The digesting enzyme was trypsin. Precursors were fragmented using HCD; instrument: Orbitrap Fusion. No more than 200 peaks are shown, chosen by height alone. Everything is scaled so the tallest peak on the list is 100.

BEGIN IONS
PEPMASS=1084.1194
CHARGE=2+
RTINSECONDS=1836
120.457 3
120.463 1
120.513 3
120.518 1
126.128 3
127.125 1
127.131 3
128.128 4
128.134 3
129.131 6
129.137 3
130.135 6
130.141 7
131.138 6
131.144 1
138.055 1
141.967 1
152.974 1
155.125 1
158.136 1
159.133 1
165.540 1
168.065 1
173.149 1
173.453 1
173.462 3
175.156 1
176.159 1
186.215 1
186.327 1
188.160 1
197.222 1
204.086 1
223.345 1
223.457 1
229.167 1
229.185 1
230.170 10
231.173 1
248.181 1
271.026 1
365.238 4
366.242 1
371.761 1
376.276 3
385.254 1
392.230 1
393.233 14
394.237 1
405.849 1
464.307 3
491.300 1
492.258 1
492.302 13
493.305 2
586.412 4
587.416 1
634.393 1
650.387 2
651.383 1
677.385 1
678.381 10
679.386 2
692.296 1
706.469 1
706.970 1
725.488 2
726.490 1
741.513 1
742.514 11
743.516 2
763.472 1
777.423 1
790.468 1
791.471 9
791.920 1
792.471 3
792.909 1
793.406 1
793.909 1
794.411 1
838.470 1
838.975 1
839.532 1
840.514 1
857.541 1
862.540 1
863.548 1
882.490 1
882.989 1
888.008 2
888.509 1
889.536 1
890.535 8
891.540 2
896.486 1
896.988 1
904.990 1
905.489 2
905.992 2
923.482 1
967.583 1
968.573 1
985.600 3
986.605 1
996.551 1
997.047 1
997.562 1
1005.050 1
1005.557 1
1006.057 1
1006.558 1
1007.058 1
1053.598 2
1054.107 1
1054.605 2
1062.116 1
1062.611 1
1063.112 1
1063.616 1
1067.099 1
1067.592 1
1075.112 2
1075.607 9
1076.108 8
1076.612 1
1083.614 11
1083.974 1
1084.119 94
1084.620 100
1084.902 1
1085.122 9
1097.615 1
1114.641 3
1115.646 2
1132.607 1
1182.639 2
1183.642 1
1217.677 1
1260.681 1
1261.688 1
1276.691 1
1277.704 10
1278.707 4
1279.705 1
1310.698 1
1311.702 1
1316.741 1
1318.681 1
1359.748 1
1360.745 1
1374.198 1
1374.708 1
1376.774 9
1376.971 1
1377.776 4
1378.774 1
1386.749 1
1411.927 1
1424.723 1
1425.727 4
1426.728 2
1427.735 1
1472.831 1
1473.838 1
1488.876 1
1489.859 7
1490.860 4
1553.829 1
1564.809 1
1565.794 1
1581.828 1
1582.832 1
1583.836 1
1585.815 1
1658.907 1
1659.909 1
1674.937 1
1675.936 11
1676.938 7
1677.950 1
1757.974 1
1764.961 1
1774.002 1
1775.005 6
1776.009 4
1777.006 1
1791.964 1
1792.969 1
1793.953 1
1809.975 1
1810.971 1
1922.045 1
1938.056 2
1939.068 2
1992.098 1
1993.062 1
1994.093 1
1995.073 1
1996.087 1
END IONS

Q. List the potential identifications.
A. [TMT6plex]-YVWLVYEQDRPLK[TMT6plex]
ID confidence: secure

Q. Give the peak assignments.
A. 126.128 is reporter, 127.125 is reporter, 127.131 is reporter, 128.128 is reporter, 128.134 is reporter, 129.131 is reporter, 129.137 is reporter, 130.135 is reporter, 130.141 is reporter, 131.138 is reporter, 131.144 is reporter, 230.170 is whole tag, 231.173 is whole tag iso1, 365.238 is a1, 366.242 is a1 iso1, 376.276 is y1, 393.233 is b1, 394.237 is b1 iso1, 464.307 is a2, 492.302 is b2, 493.305 is b2 iso1, 586.412 is y3, 587.416 is y3 iso1, 650.387 is a3, 678.381 is b3, 679.386 is b3 iso1, 725.488 is y4-NH3, 726.490 is y4-NH3 iso1, 742.514 is y4, 743.516 is y4 iso1, 763.472 is a4, 791.471 is b4, 792.471 is b4 iso1, 838.470 is y11^2, 838.975 is y11^2 iso1, 839.532 is y5-H2O, 840.514 is y5-NH3, 857.541 is y5, 862.540 is a5, 863.548 is a5 iso1, 888.008 is y12^2, 888.509 is y12^2 iso1, 890.535 is b5, 891.540 is b5 iso1, 896.486 is b12^2, 896.988 is b12^2 iso1, 967.583 is y6-H2O, 968.573 is y6-NH3, 985.600 is y6, 986.605 is y6 iso1, 1053.598 is b6, 1054.605 is b6 iso1, 1075.112 is precursor-H2O^2, 1075.607 is precursor-NH3^2, 1076.108 is precursor-NH3^2 iso1, 1076.612 is precursor-NH3^2 iso2, 1084.119 is precursor^2, 1084.620 is precursor^2 iso1, 1085.122 is precursor^2 iso2, 1097.615 is y7-NH3, 1114.641 is y7, 1115.646 is y7 iso1, 1182.639 is b7, 1183.642 is b7 iso1, 1260.681 is y8-NH3, 1261.688 is y8-NH3 iso1, 1277.704 is y8, 1278.707 is y8 iso1, 1279.705 is y8 iso2, 1310.698 is b8, 1311.702 is b8 iso1, 1359.748 is y9-NH3, 1360.745 is y9-NH3 iso1, 1376.774 is y9, 1377.776 is y9 iso1, 1378.774 is y9 iso2, 1425.727 is b9, 1426.728 is b9 iso1, 1427.735 is b9 iso2, 1472.831 is y10-NH3, 1473.838 is y10-NH3 iso1, 1489.859 is y10, 1490.860 is y10 iso1, 1553.829 is a10, 1564.809 is b10-NH3, 1581.828 is b10, 1582.832 is b10 iso1, 1583.836 is b10 iso2, 1658.907 is y11-NH3, 1659.909 is y11-NH3 iso1, 1675.936 is y11, 1676.938 is y11 iso1, 1677.950 is y11 iso2, 1757.974 is y12-NH3, 1775.005 is y12, 1776.009 is y12 iso1, 1777.006 is y12 iso2, 1791.964 is b12, 1792.969 is b12 iso1

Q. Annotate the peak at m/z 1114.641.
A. The annotation at m/z 1114.641 is y7, which stands for the last 7 residues (EQDRPLK), charge 1+.